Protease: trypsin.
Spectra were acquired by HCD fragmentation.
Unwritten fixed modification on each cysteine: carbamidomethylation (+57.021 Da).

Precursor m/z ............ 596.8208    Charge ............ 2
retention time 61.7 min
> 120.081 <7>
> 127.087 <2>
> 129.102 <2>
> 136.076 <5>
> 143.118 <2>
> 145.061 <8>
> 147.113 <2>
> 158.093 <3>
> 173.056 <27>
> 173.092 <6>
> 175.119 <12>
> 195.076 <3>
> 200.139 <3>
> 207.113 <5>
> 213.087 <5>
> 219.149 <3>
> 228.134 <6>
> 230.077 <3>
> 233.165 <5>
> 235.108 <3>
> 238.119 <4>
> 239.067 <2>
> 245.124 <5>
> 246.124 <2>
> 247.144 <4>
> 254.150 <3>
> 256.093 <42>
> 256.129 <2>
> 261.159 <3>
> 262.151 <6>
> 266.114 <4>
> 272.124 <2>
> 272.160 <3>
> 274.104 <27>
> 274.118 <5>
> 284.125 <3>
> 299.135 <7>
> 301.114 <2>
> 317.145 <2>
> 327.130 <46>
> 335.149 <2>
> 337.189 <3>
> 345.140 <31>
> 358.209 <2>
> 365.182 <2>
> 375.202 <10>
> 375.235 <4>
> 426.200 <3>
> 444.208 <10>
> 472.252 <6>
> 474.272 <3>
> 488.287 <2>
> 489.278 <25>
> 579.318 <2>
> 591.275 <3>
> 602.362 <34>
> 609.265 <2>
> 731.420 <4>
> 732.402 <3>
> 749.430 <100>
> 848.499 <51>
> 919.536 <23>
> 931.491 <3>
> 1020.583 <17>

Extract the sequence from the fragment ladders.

A precursor at m/z 596.8208 with charge 2+ means a neutral mass of 1191.627 Da.

y series from the C-terminal end, starting value H2O + H+ (19.018):
y1 175.119: +156.101 = R
y2 262.151: +87.032 = S
y3 375.235: +113.084 = L/I
y4 489.278: +114.043 = N
y5 602.362: +113.084 = L/I
y6 749.430: +147.068 = F
y7 848.499: +99.069 = V
y8 919.536: +71.037 = A
y9 1020.583: +101.047 = T
Delta mass, final y ion to intact peptide (MH+): 172.05 = possibly D + G (order not shown)

b series (read from the N-terminus; start 1.007, a proton):
b 173.056: +172.049 = possibly D + G (order not shown)
b 274.104: +101.048 = T
b 345.140: +71.036 = A
b 444.208: +99.068 = V
b 591.275: +147.067 = F
b 931.491: +340.216 = a stretch of undetermined residues
Gap between the last b ion and the whole peptide (MH+, less water): 243.13 = possibly D + K, or R + S (order not shown)

From these steps alone: [172.049 Da]TAVFLNLSR. L stands for leucine or isoleucine, which have the same mass.

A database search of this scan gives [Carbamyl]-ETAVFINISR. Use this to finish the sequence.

Gap 172.049 -> [Carbamyl]-E (172.048)
Total: 1191.625 Da calculated, 1191.627 Da from the precursor.

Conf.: 0.99
Annotated peaks: immonium F 120.081, a1 145.061, y1-NH3 158.093, b1 173.056, internal TA 173.092, y1 175.119, internal IN-CO 200.139, internal VF-CO 219.149, internal IN 228.134, internal FI-CO 233.165, y2-NH3 245.124, internal VF 247.144, internal TAV-H2O 254.150, b2-H2O 256.093, internal FI 261.159, y2 262.151, internal TAV 272.160, b2 274.104, a3 317.145, b3-H2O 327.130, b3 345.140, y3-NH3 358.209, internal FIN 375.202, y3 375.235, b4-H2O 426.200, b4 444.208, y4-NH3 472.252, internal VFIN 474.272, internal FINI 488.287, y4 489.278, b5 591.275, y5 602.362, y6-H2O 731.420, y6-NH3 732.402, y6 749.430, y7 848.499, y8 919.536, b8 931.491, y9 1020.583